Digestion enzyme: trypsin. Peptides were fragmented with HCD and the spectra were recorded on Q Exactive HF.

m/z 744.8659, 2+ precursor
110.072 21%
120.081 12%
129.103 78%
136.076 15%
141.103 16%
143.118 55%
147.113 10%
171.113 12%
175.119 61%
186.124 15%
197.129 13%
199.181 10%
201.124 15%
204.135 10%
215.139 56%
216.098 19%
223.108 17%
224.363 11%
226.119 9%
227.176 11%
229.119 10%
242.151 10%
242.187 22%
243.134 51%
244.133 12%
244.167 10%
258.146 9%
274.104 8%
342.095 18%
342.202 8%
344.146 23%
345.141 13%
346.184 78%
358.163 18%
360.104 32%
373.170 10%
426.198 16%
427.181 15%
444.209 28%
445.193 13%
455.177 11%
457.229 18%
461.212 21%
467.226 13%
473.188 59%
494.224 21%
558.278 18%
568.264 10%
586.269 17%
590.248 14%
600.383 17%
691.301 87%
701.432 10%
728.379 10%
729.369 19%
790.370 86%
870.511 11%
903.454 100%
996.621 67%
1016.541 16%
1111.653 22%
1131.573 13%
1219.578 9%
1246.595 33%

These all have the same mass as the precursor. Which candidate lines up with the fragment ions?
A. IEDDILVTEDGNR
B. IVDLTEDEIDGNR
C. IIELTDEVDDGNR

A, i.e. IEDDILVTEDGNR. Matched b and y ion counts: 14 for A, 3 for B and 4 for C.

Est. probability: 99%
What each peak is: 175.119 is y1 | 346.184 is y3 | 461.212 is y4 | 590.248 is y5 | 691.301 is y6 | 790.370 is y7 | 903.454 is y8 | 1016.541 is y9 | 1131.573 is y10 | 1246.595 is y11 | 243.134 is b2 | 358.163 is b3 | 473.188 is b4 | 586.269 is b5 | 455.177 is b4-18 | 568.264 is b5-18 | 215.139 is a2 | 445.193 is a4 | 558.278 is a5 | 199.181 is IL-28 internal | 201.124 is VT internal | 227.176 is IL internal | 229.119 is DI internal | 342.095 is EDD-18 internal | 342.202 is DIL internal | 344.146 is DDI internal | 360.104 is EDD internal | 457.229 is DDIL internal
Looks chimeric with: SYKDPVVATQIIR, 2+, precursor 745.42. Ions: 494.224 is b4 | 701.432 is y6 | 996.621 is y9 | 1111.653 is y10